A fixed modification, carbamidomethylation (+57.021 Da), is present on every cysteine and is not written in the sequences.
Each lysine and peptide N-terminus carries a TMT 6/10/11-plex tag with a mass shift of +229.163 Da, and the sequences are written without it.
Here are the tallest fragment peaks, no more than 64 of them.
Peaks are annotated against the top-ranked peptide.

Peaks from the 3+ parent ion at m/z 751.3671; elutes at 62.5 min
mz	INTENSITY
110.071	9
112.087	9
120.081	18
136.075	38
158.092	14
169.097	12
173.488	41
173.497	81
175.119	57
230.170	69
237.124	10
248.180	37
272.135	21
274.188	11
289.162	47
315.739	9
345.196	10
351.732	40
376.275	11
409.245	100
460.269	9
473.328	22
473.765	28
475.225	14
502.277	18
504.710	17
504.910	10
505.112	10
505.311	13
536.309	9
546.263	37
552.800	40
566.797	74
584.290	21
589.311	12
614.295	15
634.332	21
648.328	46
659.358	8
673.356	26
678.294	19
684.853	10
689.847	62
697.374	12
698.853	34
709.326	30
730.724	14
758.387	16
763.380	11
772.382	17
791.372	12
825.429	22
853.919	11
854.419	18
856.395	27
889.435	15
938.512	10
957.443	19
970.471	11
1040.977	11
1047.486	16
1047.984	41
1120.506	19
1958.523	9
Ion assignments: y1+ = 175.119, y2+ = 289.162, y4+ = 475.225, y5+ = 546.263, y6+ = 709.326, y7+ = 856.395, y8+ = 957.443, y9+ = 1120.506, b2++ = 351.732, b3++ = 409.245, b4++ = 473.765, b5++ = 502.277, b6++ = 566.797, b7++ = 648.328, b8++ = 698.853, b9++ = 772.382, b10++ = 853.919, b11++ = 889.435, y1-NH3+ = 158.092, y2-NH3+ = 272.135, b8-H2O++ = 689.847, b9-H2O++ = 763.380, imm(R-NH3) = 112.087, imm(F) = 120.081, imm(Y) = 136.075, whole tag = 230.170, b10++ isotope = 854.419
First choice: KDDEGEYTFYAGENR
ID confidence: almost certain
Also possible: none
PTMs: only the fixed ones
Monoisotopic mass: 2251.0799 Da
Mass error: -0.2 ppm
Explained intensity: 57%
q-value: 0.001
Neutral mass: 2251.079 Da
Termini: one end was not made by the enzyme
Order not fixed by the main ion series: K1-D2, G12-E13

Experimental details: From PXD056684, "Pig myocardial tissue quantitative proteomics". Sample: Sus scrofa domesticus. Digestion protease: trypsin. The peptide ions were fragmented by HCD; the mass spectrometer was Orbitrap Fusion.